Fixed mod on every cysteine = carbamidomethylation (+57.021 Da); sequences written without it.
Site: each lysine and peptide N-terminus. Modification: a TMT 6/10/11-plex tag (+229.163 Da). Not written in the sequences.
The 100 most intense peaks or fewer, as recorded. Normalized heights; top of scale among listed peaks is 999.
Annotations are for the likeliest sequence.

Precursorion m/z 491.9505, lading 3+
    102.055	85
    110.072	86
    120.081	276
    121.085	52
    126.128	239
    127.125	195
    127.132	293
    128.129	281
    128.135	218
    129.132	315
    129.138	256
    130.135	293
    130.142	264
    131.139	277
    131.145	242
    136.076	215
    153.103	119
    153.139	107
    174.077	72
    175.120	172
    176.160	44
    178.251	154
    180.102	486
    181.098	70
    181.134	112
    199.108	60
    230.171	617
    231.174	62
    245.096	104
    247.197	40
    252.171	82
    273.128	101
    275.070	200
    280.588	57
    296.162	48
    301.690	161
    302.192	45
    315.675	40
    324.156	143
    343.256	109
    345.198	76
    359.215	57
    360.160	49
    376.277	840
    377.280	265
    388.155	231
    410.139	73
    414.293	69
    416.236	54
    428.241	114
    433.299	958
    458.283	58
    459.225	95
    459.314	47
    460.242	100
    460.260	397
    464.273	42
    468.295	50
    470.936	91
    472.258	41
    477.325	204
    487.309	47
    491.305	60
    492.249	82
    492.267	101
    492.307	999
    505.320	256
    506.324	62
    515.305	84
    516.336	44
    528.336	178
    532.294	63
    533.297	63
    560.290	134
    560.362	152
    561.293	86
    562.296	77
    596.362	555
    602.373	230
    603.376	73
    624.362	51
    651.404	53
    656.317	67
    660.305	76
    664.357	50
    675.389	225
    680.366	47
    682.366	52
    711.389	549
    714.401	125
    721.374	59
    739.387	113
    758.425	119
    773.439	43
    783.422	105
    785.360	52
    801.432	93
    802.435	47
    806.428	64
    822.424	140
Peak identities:
* 376.28 = y1 +K
* 505.32 = y2 +E
* 602.37 = y3 +P
* 301.69 = y3^2
* 343.26 = b1 +I
* 414.29 = b2 +A
* 528.34 = b3 +N
* 714.40 = b5 +EG
* 801.43 = b6 +S
* 487.31 = y2-18
* 783.42 = b6-18
* 773.44 = a6
* 102.06 = imm(E)
* 230.17 = cleaved tag
* 126.13 = reporter ion
* 127.13 = reporter ion
* 127.13 = reporter ion
* 128.13 = reporter ion
* 128.14 = reporter ion
* 129.13 = reporter ion
* 129.14 = reporter ion
* 130.14 = reporter ion
* 130.14 = reporter ion
* 131.14 = reporter ion
* 131.15 = reporter ion
* 231.17 = cleaved tag iso1
* 302.19 = y3^2 iso1
* 377.28 = y1 iso1
* 506.32 = y2 iso1
* 603.38 = y3 iso1
* 802.44 = b6 iso1
Possible peptides: {"IANEGSAPEK": "99%"}
Molecular formula: C58[13C]8H110N14[15N]2O21
Explained intensity: 39%
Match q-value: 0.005
Source protein: Citrate transporter (Dhaf_1314, B8G252)
Residues: 232-241
Neutral mass: 1472.830 Da
Peptide ends: one end was not made by the enzyme
Residues the ladder does not order: E4-G5

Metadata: The sample under study is from Desulfitobacterium hafniense DCB-2. Sample details: strain: DCB-2; material: cells; extract: OFF-Gel peptide fraction; fraction: 01. Enzymatic digestion was performed using trypsin. Mass spectrometer: Orbitrap Fusion Lumos. Fragmentation method: HCD.